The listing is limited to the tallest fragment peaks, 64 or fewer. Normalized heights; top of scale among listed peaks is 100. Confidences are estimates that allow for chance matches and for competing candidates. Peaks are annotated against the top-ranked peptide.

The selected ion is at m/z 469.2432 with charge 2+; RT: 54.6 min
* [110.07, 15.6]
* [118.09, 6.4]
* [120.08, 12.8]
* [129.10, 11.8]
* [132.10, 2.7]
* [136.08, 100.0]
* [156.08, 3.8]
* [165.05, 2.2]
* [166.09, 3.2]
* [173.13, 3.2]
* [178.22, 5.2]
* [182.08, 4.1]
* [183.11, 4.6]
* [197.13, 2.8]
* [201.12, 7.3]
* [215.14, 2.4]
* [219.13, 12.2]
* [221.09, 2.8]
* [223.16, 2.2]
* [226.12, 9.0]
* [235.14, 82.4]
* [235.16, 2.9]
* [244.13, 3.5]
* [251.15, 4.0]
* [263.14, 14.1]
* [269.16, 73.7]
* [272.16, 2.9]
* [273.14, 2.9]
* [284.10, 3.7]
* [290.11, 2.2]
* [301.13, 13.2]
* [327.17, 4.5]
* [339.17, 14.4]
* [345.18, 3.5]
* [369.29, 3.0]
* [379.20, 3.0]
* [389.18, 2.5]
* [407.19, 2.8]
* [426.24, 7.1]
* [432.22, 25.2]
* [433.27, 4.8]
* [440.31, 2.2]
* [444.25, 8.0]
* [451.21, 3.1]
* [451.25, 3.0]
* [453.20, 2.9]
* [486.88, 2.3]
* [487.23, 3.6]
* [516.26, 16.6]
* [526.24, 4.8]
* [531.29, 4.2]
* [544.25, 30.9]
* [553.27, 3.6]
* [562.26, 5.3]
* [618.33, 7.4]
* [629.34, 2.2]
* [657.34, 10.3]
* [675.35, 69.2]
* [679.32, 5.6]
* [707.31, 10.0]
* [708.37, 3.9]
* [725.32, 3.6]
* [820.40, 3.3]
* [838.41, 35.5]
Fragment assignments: 132.10 [y1], 269.16 [y2], 432.22 [y3], 531.29 [y4], 618.33 [y5], 675.35 [y6], 838.41 [y7], 263.14 [b2], 407.19 [b4], 251.15 [y2-H2O], 657.34 [y6-H2O], 820.40 [y7-H2O], 389.18 [b4-H2O], 235.14 [a2], 379.20 [a4], 221.09 [int. YG], 226.12 [int. GSV-H2O], 244.13 [int. GSV], 273.14 [int. YH-CO], 301.13 [int. YH], 487.23 [int. SVYH], 110.07 [immonium H], 136.08 [immonium Y]
Leading candidate: VYGSVYHI
Chance of being right: 99%
Modifications: none
Chemical formula: C45H64N10O12
Monoisotopic mass: 936.4705 Da
Mass error: +1.4 ppm
Explained intensity: 67%
Backbone bonds with an ion: 7 of 7
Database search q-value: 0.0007
Organism: Homo sapiens
Measured neutral mass: 936.472 Da
Residues whose order the peaks leave open: none

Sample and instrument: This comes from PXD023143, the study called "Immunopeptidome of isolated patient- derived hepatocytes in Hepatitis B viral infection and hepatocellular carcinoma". Source organism: Homo sapiens. Recorded for this sample: extract: HLA-I bound peptides (immunoprecipitation). The workflow contained no protease digestion step. Acquisition details: instrument Orbitrap Fusion Lumos, fragmentation HCD.